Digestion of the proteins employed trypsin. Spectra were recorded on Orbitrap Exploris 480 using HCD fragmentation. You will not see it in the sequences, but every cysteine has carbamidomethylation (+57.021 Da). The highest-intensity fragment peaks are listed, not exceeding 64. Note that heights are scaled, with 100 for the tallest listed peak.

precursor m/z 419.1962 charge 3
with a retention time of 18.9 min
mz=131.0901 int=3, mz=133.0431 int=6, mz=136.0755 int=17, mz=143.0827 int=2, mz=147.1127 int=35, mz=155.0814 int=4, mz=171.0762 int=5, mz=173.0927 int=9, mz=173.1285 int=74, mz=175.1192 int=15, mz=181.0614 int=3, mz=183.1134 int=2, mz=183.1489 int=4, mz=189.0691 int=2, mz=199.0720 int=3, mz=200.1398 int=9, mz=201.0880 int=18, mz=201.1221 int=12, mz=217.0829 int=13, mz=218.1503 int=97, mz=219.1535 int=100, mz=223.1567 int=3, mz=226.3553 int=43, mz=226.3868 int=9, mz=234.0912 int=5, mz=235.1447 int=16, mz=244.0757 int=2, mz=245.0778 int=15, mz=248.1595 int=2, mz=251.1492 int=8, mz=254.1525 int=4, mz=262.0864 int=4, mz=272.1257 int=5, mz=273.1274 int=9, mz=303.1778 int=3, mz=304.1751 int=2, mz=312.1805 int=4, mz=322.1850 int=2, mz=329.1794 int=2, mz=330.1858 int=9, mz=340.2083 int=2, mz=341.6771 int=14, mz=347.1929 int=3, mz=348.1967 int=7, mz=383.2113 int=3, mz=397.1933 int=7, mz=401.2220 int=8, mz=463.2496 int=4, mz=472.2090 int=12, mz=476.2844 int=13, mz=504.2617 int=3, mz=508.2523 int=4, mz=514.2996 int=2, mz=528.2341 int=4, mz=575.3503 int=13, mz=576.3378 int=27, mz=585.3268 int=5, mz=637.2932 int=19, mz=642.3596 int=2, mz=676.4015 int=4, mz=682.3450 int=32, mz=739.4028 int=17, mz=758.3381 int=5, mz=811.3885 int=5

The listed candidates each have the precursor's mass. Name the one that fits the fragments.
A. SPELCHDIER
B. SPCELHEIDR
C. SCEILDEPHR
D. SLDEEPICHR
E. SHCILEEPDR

Best fit: D

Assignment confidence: 99%
Fragment ions: imm(C(cam)) = 133.0431, a2 = 173.1285, y1 = 175.1192, b2-18 = 183.1134, b2 = 201.1221, y2 = 312.1805, y5(2+) = 341.6771, y6-18(2+) = 397.1933, y3 = 472.2090, y8(2+) = 528.2341, y5 = 682.3450, y6 = 811.3885